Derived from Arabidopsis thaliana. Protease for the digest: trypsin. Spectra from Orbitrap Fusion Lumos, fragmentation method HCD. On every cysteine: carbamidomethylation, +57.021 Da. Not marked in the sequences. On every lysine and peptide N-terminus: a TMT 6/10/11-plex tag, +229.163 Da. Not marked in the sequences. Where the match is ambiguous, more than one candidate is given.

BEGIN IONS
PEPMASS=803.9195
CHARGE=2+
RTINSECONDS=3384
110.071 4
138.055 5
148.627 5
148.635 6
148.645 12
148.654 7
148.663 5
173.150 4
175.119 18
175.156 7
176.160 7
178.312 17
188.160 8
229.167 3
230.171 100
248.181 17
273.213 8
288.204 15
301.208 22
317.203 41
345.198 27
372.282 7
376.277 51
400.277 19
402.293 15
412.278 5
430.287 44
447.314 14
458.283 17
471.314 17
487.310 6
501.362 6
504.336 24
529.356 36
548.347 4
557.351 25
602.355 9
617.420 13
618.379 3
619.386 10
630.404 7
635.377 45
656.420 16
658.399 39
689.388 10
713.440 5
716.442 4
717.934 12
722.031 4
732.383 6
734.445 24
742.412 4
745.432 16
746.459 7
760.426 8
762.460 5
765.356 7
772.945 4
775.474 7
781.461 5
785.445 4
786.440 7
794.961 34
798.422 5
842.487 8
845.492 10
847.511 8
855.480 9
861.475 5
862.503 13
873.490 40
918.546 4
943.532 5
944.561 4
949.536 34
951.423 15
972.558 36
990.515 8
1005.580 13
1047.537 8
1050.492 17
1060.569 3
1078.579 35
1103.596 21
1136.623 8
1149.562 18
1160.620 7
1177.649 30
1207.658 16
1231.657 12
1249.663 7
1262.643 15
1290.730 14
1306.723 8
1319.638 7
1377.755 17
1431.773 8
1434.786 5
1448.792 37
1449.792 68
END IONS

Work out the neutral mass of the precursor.
Mass (neutral) 1605.824 Da, computed as (m/z − 1.00728) × 2.

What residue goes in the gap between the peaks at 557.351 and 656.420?
Spacing 99.069 -> valine (V), residue mass 99.068.

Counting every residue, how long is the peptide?
A total of 12 residues.

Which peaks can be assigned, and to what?
175.119 = y(1) | 230.171 = cleaved tag | 288.204 = y(2) | 317.203 = a(1) | 345.198 = b(1) | 430.287 = a(2) | 458.283 = b(2) | 529.356 = a(3) | 557.351 = b(3) | 656.420 = b(4) | 713.440 = b(5) | 765.356 = y(6) | 842.487 = b(6) | 943.532 = b(7) | 951.423 = y(8) | 1050.492 = y(9) | 1149.562 = y(10) | 1262.643 = y(11) | 1319.638 = b(10)

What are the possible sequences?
{"DIVVGETCSELR": 0.99}
Another precursor seems to contribute: SIVESQVMQK (2+), giving 376.277 = y(1) | 504.336 = y(2) | 635.377 = y(3) | 658.399 = b(4) | 734.445 = y(4) | 745.432 = b(5) | 862.503 = y(5) | 873.490 = b(6) | 949.536 = y(6) | 972.558 = b(7) | 1078.579 = y(7) | 1103.596 = b(8) | 1177.649 = y(8) | 1231.657 = b(9) | 1290.730 = y(9)